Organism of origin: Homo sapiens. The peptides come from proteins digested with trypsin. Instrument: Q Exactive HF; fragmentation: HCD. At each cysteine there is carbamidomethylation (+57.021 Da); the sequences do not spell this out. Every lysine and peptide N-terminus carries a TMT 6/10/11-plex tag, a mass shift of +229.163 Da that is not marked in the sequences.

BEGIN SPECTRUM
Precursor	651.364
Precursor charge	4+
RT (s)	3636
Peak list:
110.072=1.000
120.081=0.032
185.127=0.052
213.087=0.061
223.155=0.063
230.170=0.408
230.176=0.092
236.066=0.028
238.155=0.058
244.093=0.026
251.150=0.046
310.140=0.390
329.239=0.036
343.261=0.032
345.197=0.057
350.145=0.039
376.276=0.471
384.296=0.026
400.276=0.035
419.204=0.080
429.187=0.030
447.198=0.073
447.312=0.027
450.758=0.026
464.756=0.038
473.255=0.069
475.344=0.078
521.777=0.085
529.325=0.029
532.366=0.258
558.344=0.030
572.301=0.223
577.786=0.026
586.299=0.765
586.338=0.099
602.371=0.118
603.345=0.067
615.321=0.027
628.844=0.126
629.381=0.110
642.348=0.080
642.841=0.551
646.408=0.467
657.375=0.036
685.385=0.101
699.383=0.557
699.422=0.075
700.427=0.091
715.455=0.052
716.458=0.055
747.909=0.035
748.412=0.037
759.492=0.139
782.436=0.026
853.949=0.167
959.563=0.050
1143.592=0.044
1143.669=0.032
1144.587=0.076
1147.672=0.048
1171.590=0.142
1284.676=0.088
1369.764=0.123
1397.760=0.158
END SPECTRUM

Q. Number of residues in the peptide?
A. 19 amino acid residues.

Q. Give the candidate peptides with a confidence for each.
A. VANREENEILPPDHLNGVK, 99%

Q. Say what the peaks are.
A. 110.072 (imm. H); 213.087 (int. PD); 223.155 (int. HL-CO); 230.170 (whole tag); 244.093 (int. EN); 251.150 (int. HL); 310.140 (int. PPD); 329.239 (b1+); 350.145 (int. PDH); 376.276 (y1+); 400.276 (b2+); 447.198 (int. PPDH); 464.756 (b6++); 475.344 (y2+); 521.777 (b7++); 532.366 (y3+); 577.786 (b8-NH3++); 586.299 (b8++); 603.345 (y9++); 615.321 (b14+++); 629.381 (y4-NH3+); 642.841 (b9++); 646.408 (y4+); 699.383 (b10++); 747.909 (b11++); 748.412 (b11++ isotope); 759.492 (y5+); 782.436 (b5-NH3+); 853.949 (b13++); 1143.592 (a8+); 1171.590 (b8+); 1284.676 (b9+); 1369.764 (a10+); 1397.760 (b10+)